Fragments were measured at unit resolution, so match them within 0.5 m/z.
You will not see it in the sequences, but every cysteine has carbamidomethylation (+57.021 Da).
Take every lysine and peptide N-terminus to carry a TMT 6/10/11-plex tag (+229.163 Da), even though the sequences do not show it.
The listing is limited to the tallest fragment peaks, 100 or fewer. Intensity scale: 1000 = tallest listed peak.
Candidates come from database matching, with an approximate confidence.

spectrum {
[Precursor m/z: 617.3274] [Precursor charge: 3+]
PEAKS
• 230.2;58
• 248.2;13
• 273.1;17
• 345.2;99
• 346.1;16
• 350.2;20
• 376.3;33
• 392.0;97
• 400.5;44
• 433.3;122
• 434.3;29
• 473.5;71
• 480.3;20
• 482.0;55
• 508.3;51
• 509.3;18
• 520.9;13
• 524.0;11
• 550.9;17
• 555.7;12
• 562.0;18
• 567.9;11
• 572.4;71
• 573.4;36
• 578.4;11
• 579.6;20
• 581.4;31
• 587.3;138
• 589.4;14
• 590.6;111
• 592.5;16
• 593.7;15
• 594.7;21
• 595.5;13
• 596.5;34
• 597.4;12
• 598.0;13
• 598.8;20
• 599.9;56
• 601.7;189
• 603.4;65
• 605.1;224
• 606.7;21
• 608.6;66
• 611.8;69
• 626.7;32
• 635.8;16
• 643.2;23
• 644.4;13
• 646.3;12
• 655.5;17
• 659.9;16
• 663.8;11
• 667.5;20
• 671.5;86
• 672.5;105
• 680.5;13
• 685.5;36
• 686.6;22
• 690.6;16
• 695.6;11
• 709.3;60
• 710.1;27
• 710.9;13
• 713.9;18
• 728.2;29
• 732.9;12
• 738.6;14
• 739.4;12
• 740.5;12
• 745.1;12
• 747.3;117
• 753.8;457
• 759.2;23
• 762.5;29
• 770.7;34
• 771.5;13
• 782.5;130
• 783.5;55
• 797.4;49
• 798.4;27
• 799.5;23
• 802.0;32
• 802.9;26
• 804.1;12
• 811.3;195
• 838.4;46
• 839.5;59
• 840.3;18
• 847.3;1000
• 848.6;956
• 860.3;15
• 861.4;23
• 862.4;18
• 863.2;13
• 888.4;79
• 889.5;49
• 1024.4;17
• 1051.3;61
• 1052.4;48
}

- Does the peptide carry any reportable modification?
  No, nothing to report.

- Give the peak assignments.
  376.3	y1 +K
433.3	y2 +G
400.5	y5^2 +PLR
482.0	y6^2 +Y
590.6	y8^2 +GC
753.8	y10^2 +YY
345.2	b1 +D
508.3	b2 +Y
888.4	b5 +YGC
572.4	y3-17
685.5	y4-17
782.5	y5-17
392.0	y5-17^2
671.5	b3 or y9^2
434.3	y2 isotope
509.3	b2 isotope
783.5	y5-17 isotope
889.5	b5 isotope

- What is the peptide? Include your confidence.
  * DYYGCYPLRGK (confidence 0.99)